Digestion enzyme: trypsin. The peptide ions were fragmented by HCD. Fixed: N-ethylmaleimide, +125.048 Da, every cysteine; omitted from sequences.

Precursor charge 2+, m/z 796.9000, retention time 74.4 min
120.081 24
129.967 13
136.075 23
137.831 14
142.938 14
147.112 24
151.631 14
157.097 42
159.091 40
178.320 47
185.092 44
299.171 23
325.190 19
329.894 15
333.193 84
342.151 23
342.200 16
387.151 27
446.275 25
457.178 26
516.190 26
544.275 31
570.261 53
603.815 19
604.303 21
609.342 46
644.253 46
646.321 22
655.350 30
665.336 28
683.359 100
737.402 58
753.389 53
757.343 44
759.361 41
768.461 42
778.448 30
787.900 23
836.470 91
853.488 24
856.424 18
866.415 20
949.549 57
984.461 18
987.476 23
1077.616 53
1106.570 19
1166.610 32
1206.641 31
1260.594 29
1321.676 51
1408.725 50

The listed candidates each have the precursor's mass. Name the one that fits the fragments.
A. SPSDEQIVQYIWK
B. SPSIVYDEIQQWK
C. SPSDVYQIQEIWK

It's A: SPSDEQIVQYIWK. Per candidate, the matched b and y ions number 19 for A, 7 for B and 10 for C.

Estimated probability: 99%
Fragment ions:
m/z 136.075: Y immonium
m/z 147.112: y1
m/z 157.097: a2
m/z 159.091: W immonium
m/z 185.092: b2
m/z 333.193: y2
m/z 387.151: b4
m/z 446.275: y3
m/z 516.190: b5
m/z 609.342: y4
m/z 644.253: b6
m/z 737.402: y5
m/z 753.389: y12(2+)
m/z 757.343: b7
m/z 787.900: precursor-18(2+)
m/z 836.470: y6
m/z 949.549: y7
m/z 984.461: b9
m/z 1077.616: y8
m/z 1206.641: y9
m/z 1260.594: b11
m/z 1321.676: y10
m/z 1408.725: y11